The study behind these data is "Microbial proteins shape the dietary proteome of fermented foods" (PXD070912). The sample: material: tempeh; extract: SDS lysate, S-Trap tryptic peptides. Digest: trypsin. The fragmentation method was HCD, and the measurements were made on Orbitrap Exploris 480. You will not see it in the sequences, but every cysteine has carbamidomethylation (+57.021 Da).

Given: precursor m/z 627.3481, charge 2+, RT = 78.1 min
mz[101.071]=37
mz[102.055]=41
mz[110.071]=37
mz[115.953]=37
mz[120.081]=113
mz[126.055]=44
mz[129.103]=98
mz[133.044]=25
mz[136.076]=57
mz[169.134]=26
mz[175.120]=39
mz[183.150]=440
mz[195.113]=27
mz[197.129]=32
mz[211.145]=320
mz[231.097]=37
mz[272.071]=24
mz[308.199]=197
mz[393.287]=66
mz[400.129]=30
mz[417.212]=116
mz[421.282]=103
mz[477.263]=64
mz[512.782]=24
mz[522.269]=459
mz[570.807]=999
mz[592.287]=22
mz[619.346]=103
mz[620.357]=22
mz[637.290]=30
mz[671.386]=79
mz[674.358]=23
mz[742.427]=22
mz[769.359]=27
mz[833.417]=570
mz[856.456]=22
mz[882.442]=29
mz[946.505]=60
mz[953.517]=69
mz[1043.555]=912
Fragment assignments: 570.807 [y10^2+]; 1043.555 [y9]; 833.417 [y7]; 522.269 [y4]; 183.150 [a2]; 211.145 [b2]; 308.199 [b3]; 417.212 [y7^2+]; 619.346 [internal PPLPVD]; 421.282 [b4]; 393.287 [a4]; 946.505 [y8]; 136.076 [Imm-Y]; 175.120 [y1]; 197.129 [internal PV]; 637.290 [y5]; 195.113 [internal PP]; 169.134 [internal PV-CO]
Best match: LPPLPVDPYSR
Confidence in the match: 0.99
Modifications: none; Elemental formula: C59H92N14O16; Error: +0.1 ppm; Matched intensity: 83%; Bond coverage: 7 of 10; Precursor neutral mass: 1252.682 Da; Residues the ladder does not order: P5-V6, P8-S10